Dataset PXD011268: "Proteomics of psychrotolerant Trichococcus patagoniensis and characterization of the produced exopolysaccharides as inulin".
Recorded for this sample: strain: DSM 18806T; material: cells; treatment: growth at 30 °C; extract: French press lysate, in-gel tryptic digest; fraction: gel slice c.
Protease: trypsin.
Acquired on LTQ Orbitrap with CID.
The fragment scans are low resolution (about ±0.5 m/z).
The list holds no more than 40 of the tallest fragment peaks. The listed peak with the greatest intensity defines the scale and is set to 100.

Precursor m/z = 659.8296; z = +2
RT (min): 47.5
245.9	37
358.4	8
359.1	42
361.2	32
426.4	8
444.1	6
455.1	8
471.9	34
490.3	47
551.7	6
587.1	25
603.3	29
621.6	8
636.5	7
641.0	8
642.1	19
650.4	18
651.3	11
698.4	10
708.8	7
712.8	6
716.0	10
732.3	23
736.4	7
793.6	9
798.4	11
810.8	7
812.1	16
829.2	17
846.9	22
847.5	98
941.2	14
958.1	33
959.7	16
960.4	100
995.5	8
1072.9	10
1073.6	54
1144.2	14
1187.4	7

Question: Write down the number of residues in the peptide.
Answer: 10 residues in total.

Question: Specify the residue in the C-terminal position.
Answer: Arginine, written R.

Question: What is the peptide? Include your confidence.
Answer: MNIIDELEWR - very high, 99%

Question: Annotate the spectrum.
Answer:
361.2 y2
490.3 y3
603.3 y4
732.3 y5
847.5 y6
960.4 y7
1073.6 y8
1187.4 y9
245.9 b2
359.1 b3
587.1 b5
716.0 b6
829.2 b7
958.1 b8
1144.2 b9
455.1 b4-NH3
698.4 b6-H2O
941.2 b8-NH3
444.1 a4
471.9 b4 or y7-H2O 2+

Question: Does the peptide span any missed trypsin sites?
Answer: Zero missed sites.

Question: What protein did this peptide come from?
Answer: Tyrosine--tRNA ligase (tyrS, A0A2T5IPC6), residues 1 to 10.

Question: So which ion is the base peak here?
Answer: At m/z 960.4: y7, corresponding to the last 7 residues (IDELEWR), charge 1+.

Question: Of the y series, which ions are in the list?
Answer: y2, y3, y4, y5, y6, y7, y8 and y9.